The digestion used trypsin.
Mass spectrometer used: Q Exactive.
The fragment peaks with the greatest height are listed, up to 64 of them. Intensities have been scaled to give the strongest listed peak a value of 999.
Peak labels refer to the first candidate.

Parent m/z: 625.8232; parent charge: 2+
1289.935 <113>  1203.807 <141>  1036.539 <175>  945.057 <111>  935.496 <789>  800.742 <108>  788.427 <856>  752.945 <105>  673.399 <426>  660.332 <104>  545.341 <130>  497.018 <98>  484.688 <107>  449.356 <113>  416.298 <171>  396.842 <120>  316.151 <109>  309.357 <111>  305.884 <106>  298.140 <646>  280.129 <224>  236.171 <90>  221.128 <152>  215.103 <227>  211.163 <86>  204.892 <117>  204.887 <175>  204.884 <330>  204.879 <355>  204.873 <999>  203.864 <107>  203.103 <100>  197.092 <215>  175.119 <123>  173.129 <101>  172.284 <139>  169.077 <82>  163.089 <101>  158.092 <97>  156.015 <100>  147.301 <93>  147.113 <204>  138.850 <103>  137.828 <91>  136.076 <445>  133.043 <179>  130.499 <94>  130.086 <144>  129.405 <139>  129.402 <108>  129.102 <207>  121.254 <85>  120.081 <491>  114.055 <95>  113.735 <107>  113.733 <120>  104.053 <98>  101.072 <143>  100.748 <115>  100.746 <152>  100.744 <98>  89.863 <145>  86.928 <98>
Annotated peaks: 147.11 y1 +K; 416.30 y3 +LR; 545.34 y4 +E; 673.40 y5 +Q; 788.43 y6 +D; 935.50 y7 +F; 1036.54 y8 +T; 114.06 b1 +(ac)-A; 215.10 b2 +T; 316.15 b3 +T; 129.10 y1-18; 130.09 y1-17; 197.09 b2-18; 298.14 b3-18; 101.07 immonium Q; 120.08 immonium F
Rank 1: (ac)-ATTFDQELRK
Match confidence: 0.99
Alternative assignments: none
Intensity explained: 42%; Measured neutral mass: 1249.632 Da; Residues the ladder does not order: L8-R9